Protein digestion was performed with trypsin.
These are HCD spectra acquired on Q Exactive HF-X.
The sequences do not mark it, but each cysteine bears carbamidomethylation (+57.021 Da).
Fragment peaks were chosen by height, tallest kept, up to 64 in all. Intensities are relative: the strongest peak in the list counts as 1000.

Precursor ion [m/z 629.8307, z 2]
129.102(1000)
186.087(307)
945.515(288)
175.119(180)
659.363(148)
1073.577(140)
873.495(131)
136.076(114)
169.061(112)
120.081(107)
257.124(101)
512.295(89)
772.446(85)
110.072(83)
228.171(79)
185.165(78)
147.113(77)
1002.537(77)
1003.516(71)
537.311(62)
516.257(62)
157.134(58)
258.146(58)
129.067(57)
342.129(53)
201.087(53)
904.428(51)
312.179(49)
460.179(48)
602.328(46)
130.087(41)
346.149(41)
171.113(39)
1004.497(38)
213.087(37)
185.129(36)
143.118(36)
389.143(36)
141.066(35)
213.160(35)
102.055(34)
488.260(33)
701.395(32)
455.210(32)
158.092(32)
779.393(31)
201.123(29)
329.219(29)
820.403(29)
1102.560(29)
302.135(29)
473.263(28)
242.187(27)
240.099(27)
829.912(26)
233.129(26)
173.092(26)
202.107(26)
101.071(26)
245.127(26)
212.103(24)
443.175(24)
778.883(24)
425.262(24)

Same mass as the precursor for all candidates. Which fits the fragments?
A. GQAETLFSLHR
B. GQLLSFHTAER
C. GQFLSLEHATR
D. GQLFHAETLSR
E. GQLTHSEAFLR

The answer is A, GQAETLFSLHR. Compare the matched b and y ions: 11 for A, 3 for B, 3 for C, 3 for D and 3 for E.

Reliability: 0.99
Identified fragments: 101.071 = Q immonium, 102.055 = E immonium, 110.072 = H immonium, 120.081 = F immonium, 158.092 = a2, 169.061 = b2-NH3, 175.119 = y1, 186.087 = b2, 240.099 = b3-NH3, 257.124 = b3, 302.135 = int AET, 312.179 = y2, 425.262 = y3, 512.295 = y4, 659.363 = y5, 772.446 = y6, 873.495 = y7, 1002.537 = y8, 1073.577 = y9